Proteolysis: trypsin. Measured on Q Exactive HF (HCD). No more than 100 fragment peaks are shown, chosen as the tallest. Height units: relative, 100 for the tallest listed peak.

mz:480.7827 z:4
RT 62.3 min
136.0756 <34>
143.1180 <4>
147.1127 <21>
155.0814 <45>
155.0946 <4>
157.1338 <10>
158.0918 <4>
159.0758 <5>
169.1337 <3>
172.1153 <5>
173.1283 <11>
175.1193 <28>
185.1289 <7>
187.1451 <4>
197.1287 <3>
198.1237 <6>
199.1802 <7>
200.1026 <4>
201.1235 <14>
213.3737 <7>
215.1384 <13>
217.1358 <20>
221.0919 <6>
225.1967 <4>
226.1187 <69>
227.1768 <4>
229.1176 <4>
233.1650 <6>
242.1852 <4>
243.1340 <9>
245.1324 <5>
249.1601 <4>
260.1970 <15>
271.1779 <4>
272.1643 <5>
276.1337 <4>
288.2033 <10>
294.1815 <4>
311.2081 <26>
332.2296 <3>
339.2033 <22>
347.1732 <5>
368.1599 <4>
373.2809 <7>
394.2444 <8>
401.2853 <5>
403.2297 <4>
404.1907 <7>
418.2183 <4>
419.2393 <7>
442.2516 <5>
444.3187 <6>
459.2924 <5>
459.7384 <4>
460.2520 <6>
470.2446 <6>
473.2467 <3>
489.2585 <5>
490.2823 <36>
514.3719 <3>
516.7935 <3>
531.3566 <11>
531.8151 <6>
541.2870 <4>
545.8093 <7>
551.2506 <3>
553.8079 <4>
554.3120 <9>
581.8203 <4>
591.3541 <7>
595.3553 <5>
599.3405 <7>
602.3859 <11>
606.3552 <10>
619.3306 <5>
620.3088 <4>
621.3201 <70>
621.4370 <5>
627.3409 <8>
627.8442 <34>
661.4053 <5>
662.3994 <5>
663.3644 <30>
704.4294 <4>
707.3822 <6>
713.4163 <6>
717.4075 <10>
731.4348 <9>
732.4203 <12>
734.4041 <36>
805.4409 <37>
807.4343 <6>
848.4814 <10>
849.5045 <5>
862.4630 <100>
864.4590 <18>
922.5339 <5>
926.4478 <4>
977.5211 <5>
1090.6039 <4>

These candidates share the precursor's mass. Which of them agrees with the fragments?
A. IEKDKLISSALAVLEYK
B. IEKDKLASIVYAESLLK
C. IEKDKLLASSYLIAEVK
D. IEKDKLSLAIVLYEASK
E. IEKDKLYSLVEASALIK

E. Matched b and y ions: 2 for A, 7 for B, 3 for C, 4 for D and 14 for E.

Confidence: almost certain
Assignments: Imm-Y (136.08); y1 (147.11); y3++ (187.15); a2 (215.14); y2-H2O (242.19); b2 (243.13); y2 (260.20); y3 (373.28); y4 (444.32); y5 (531.36); b9++ (545.81); b15+++ (554.31); b10++ (595.36); y6 (602.39); y7-H2O (713.42); y7 (731.43); b8 (977.52); b9 (1090.60)